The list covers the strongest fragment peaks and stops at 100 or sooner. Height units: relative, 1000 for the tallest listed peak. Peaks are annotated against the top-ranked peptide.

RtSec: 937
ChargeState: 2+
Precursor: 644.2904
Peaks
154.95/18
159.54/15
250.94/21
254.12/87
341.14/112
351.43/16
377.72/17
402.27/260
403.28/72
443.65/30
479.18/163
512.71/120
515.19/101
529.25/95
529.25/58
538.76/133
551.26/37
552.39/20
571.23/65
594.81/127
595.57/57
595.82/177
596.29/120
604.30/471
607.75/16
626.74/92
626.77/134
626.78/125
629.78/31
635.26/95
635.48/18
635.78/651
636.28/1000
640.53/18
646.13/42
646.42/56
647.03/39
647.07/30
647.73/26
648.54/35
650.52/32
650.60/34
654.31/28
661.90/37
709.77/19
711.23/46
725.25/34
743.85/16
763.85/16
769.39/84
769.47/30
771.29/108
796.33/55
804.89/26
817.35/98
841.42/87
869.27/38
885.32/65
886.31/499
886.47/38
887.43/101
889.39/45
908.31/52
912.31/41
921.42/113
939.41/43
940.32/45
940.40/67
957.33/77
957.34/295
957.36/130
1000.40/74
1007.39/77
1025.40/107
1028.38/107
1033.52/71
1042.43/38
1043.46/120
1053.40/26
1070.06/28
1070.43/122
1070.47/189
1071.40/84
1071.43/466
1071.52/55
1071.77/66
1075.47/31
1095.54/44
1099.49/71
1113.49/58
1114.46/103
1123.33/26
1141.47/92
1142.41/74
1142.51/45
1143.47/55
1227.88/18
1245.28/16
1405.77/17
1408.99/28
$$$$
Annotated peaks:
402.27,y4
889.39,y7
771.29,b5
886.31,b6
443.65,b6²⁺
957.34,b7
479.18,b7²⁺
1070.43,b8
1141.47,b9
571.23,b9²⁺
1000.40,y8-NH3
869.27,b6-NH3
940.32,b7-NH3
1053.40,b8-NH3
1042.43,a8
635.78,precursor-NH3²⁺
636.28,precursor-NH3²⁺ iso1
Top hit: NRQEY(ph)DALAK (secure)
Mods: phosphorylation on Y5
Molecular formula: C51H83N16O21P
Monoisotopic mass: 1286.5656 Da
Matched intensity: 37%
From protein: THO complex subunit 7 (THOC7, Q6I9Y2)
Protein's organism: Homo sapiens
Observed mass: 1286.566 Da

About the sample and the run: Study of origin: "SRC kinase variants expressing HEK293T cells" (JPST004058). The origin of the sample is Homo sapiens. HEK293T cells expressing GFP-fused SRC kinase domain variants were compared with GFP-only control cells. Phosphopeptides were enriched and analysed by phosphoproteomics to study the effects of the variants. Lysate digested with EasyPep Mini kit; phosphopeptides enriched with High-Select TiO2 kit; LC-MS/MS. The proteins were cleaved with trypsin.